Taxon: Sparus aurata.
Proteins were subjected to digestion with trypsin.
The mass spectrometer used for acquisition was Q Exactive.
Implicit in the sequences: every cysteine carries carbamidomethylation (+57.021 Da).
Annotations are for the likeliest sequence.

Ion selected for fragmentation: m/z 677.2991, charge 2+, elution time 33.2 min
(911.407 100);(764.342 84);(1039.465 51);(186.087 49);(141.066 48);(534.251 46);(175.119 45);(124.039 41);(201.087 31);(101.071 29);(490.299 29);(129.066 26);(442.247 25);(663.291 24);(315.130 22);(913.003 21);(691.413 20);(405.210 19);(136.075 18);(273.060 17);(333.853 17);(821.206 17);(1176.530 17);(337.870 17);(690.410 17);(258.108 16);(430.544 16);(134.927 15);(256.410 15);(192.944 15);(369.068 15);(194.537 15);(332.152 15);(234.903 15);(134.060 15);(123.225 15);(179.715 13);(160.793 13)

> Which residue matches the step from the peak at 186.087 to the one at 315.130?
Measured gap 129.043 versus residue mass 129.043: a match to glutamate (E).

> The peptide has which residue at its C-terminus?
That is arginine (R).

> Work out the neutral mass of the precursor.
1352.584 Da, the result of (m/z minus 1.00728) times 2.

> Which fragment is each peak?
Q immonium = 101.07, int. GA = 129.07, y(1) = 175.12, b(3) = 186.09, int. AE = 201.09, int. EQ = 258.11, b(4) = 315.13, y(3) = 405.21, y(4) = 534.25, y(5) = 663.29, y(6) = 764.34, y(7) = 911.41, y(8) = 1039.47

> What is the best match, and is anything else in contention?
GGAEQFTEETER, probability 0.99

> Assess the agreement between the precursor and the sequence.
Referenced to the computed m/z of 677.2995, the error is -0.6 ppm.

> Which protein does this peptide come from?
T-complex protein 1 subunit eta (CCT7, A0A671TU70), residues 396 to 407.

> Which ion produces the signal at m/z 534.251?
The peak at m/z 534.251 is assigned to y(4), which represents the last 4 residues (ETER), charge 1+.